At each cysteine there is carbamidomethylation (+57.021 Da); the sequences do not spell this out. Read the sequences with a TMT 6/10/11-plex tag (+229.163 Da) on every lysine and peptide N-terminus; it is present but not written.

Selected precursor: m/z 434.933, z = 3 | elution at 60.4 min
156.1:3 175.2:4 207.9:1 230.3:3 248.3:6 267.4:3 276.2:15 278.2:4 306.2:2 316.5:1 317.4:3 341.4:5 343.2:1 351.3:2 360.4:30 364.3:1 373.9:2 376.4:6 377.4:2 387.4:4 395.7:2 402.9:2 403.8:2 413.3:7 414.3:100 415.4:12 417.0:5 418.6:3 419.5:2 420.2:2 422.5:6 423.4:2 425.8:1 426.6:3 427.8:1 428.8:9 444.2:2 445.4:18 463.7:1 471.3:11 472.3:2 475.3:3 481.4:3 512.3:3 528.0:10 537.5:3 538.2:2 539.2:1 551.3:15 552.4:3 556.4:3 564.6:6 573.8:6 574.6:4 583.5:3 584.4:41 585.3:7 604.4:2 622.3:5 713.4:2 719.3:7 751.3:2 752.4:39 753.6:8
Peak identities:
175.2: y1
276.2: y5++
360.4: y7++
414.3: b2 or y4
445.4: y9++ or b7++
471.3: b3
472.3: b3 13C
551.3: y5
552.4: y5 13C
584.4: b4
585.3: b4 13C
622.3: y6
752.4: b6
753.6: b6 13C
Potential peptides:
1. LAGLPAHPAAR, 0.99
Modified residues: only the fixed ones; Monoisotopic mass: 1301.7771 Da; Matched intensity: 63%; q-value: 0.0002; Source protein: Tubulin-tyrosine ligase (PAPYR_4157, A0ABQ8UKM7); Protein positions: 876-886; Residues whose order the peaks leave open: L1-G3, H7-A10

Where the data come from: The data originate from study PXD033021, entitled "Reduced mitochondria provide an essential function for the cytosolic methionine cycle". The sample under study is from Paratrimastix pyriformis. Experimental condition: material: cells; tmt channels: differential centrifugation subcellular fractions (LOPIT). Enzymatic digestion was performed using trypsin. Fragmentation: CID; instrument: Orbitrap Fusion. Low-resolution MS/MS; allow 0.5 m/z on fragment masses.